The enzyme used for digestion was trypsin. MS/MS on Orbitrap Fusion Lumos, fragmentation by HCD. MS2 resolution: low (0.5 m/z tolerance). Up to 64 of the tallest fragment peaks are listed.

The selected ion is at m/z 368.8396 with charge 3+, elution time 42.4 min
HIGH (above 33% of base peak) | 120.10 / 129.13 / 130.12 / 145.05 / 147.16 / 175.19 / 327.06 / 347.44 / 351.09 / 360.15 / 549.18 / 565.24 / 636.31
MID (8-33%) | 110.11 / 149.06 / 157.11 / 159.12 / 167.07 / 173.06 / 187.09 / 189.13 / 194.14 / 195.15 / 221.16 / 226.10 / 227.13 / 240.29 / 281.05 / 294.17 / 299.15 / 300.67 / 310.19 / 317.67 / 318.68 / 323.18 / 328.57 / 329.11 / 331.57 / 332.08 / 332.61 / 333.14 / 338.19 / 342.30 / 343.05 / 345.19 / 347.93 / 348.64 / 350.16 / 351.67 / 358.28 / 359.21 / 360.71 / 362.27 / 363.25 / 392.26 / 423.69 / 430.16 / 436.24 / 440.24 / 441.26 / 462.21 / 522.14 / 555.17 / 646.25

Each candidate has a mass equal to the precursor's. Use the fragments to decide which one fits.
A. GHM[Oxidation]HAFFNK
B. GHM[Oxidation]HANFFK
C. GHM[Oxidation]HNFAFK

B. Matched b and y ions stand at 5 for A, 9 for B and 5 for C.

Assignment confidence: high, 99%
Annotated peaks:
110.11  immonium H
120.10  immonium F
129.13  y1-H2O
147.16  y1
167.07  a2
195.15  b2
240.29  b4++
294.17  y2
332.61  b6++
342.30  b3
441.26  y3